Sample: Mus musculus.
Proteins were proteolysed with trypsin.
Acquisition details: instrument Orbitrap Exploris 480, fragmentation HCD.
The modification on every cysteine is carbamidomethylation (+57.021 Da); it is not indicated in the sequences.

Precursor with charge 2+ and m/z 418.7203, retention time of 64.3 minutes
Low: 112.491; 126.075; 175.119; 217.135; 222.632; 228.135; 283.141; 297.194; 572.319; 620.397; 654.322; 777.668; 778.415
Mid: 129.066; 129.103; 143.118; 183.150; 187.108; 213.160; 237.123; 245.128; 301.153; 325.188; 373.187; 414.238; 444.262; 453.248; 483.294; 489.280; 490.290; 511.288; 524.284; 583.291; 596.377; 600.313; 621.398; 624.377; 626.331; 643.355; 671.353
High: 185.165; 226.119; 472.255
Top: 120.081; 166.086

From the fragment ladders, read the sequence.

The precursor's neutral mass is 835.426 Da, given m/z 418.7203 and charge 2+.

b series, read from the N-terminus, starting from a proton (1.007):
b2 245.128: +244.121 = possibly F + P, or L/I + M
b3 373.187: +128.059 = Q
b4 472.255: +99.068 = V
b5 600.313: +128.058 = Q
b6 671.353: +71.040 = A
MH+ less water exceeds the last b ion by 147.07, corresponding to F

Together the steps give (244.121 Da)QVQAF, with each open stretch written as its mass.

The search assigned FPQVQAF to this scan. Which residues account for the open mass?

The gap of 244.121 is FP, calculated 244.121.
Peptide mass: 835.423 Da (calculated).

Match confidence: 0.95
Assigned peaks: {"120.081": "Imm-F", "166.086": "y_1+", "217.135": "a_2+", "226.119": "internal-PQ", "228.135": "internal-QV", "237.123": "y_2+", "245.128": "b_2+", "325.188": "internal-PQV", "373.187": "b_3+", "444.262": "a_4+", "453.248": "internal-PQVQ", "472.255": "b_4+", "524.284": "internal-PQVQA", "572.319": "a_5+", "583.291": "b_5-NH3+", "600.313": "b_5+", "643.355": "a_6+", "654.322": "b_6-NH3+", "671.353": "b_6+"}